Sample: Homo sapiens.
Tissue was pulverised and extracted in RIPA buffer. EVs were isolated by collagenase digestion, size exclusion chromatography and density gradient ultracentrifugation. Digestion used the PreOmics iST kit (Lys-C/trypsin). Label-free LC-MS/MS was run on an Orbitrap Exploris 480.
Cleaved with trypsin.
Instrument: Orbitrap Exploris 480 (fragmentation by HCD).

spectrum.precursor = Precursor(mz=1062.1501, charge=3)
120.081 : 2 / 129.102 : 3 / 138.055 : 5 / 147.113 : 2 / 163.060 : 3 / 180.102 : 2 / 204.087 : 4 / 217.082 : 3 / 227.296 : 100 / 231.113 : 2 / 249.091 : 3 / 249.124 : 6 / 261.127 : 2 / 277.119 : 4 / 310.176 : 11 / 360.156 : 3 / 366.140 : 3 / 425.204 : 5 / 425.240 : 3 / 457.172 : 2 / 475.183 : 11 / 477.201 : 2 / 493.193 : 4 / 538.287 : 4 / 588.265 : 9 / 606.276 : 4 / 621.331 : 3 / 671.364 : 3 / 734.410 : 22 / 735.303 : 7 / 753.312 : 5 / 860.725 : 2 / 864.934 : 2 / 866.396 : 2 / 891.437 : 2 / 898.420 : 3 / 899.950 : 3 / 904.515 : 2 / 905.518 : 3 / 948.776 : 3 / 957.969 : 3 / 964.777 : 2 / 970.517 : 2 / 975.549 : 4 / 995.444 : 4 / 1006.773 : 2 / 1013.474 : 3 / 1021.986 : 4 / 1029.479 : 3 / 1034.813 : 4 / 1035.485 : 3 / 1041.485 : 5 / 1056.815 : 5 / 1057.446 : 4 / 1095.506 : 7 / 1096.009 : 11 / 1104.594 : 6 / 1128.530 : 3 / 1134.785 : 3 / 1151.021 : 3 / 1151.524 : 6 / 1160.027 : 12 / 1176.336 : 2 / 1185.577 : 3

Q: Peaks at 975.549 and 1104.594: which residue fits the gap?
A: The peaks are 129.045 apart, matching glutamate (E) with residue mass 129.043.

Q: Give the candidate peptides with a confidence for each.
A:
1. EFTDLM[+15.9949]IEM[+15.9949]EDQTNDVHEAGIPVLDYK (99%)

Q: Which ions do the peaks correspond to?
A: y1 (147.113); y2 (310.176); y3 (425.204); y4 (538.287); y6 (734.410); y8 (904.515); y9 (975.549); y10 (1104.594); y11 2+ (621.331); y16 2+ (899.950); y18 2+ (1021.986); y19 2+ (1095.506); y20 2+ (1160.027); b2 (277.119); b4 (493.193); b5 (606.276); b6 (753.312); b7 (866.396); b8 (995.444); y1-H2O (129.102); y16-NH3 2+ (891.437); y18-NH3 2+ (1013.474); y20-H2O 2+ (1151.021); y20-NH3 2+ (1151.524); b3-H2O (360.156); b4-H2O (475.183); b5-H2O (588.265); b6-H2O (735.303); a2 (249.124); internal TD (217.082); internal LM[+15.9949] (261.127); internal PVLD (425.240); internal TDLM[+15.9949] (477.201); imm F (120.081); y19 2+ iso1 (1096.009)